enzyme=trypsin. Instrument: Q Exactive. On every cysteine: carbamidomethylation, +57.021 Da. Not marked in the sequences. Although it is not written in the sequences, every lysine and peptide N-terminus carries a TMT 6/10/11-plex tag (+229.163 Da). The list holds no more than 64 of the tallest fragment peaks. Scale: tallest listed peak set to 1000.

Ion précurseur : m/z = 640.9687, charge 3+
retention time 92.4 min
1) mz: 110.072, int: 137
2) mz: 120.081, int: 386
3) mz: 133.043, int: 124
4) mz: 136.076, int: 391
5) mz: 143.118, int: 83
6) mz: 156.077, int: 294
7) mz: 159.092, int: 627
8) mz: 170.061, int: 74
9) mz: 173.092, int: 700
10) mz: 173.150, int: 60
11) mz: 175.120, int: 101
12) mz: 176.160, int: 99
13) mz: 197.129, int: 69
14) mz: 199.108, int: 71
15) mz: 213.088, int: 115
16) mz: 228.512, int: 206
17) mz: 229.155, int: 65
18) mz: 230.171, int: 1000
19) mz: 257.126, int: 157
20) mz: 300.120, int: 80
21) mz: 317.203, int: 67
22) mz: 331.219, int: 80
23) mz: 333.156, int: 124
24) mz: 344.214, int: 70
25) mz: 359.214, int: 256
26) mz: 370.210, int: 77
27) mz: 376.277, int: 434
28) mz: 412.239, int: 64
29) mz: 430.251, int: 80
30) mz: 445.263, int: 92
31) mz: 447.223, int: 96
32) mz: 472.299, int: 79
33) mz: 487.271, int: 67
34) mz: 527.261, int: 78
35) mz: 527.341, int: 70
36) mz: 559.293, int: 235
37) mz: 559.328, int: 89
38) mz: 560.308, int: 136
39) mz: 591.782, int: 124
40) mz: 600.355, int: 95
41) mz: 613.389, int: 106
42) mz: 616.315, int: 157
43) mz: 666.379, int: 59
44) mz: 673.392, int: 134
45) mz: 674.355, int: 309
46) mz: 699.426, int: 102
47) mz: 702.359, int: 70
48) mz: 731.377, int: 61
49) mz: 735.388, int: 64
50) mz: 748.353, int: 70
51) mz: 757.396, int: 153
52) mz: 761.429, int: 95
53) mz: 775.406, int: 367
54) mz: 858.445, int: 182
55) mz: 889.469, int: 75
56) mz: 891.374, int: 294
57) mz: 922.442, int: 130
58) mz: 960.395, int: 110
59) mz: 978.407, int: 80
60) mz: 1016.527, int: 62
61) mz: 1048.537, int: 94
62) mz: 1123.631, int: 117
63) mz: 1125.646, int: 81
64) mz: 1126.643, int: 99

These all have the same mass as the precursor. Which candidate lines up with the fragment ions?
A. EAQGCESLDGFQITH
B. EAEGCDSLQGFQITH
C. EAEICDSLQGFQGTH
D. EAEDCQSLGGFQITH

Choice B (EAEGCDSLQGFQITH). Matched b and y fragment ions: 6 for A, 10 for B, 5 for C and 7 for D.

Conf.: 0.99
Annotation: y1 +H at 156.077; y2 +T at 257.126; y3 +I at 370.210; y6 +GFQ at 702.359; b1 +E at 359.214; b2 +A at 430.251; b3 +E at 559.293; b4 +G at 616.315; b6 +CD at 891.374; b7 +S at 978.407; b2-H2O at 412.239; b7-H2O at 960.395; a1 at 331.219; internal-QGF at 333.156; immonium H at 110.072; immonium F at 120.081; immonium C(cam) at 133.043; whole tag at 230.171